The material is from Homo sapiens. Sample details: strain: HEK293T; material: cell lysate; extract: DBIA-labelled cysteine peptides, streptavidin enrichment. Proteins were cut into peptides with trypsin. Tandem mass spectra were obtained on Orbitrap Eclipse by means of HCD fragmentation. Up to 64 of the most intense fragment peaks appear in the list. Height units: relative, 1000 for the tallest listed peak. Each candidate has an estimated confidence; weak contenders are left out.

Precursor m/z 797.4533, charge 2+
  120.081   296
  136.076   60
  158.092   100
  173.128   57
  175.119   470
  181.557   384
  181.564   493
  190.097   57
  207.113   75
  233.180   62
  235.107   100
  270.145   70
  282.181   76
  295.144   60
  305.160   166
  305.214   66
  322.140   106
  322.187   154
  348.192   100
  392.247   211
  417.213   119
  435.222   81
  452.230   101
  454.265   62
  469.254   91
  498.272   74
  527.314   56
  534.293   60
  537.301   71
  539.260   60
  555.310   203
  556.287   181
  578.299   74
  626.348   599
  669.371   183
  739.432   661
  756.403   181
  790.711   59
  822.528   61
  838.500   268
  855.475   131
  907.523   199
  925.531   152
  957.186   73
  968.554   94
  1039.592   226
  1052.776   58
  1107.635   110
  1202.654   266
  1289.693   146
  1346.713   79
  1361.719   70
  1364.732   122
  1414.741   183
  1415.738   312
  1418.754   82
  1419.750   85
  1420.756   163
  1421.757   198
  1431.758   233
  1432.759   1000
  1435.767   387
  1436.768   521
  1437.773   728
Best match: [+304.2071]-SYALVSLSFFR
Confidence: near certain, 99%
Modified residues: a TMTpro tag on the N-terminus; Calculated mass: 1592.8887 Da; Backbone bonds with an ion: 10 of 10; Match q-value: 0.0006; Order not fixed by the main ion series: none
Fragment ions:
175.119 y1
322.187 y2
469.254 y3
556.287 y4
669.371 y5
756.403 y6
855.475 y7
968.554 y8
1039.592 y9
1202.654 y10
392.247 b1
555.310 b2
626.348 b3
739.432 b4
838.500 b5
925.531 b6
158.092 y1-NH3
305.160 y2-NH3
452.230 y3-NH3
539.260 y4-NH3
537.301 b2-H2O
907.523 b6-H2O
1107.635 b8-H2O
527.314 a2
207.113 YA-CO internal
235.107 YA internal
295.144 FF internal
348.192 YAL internal
435.222 SLSF internal
120.081 immonium F
136.076 immonium Y
305.214 intact tag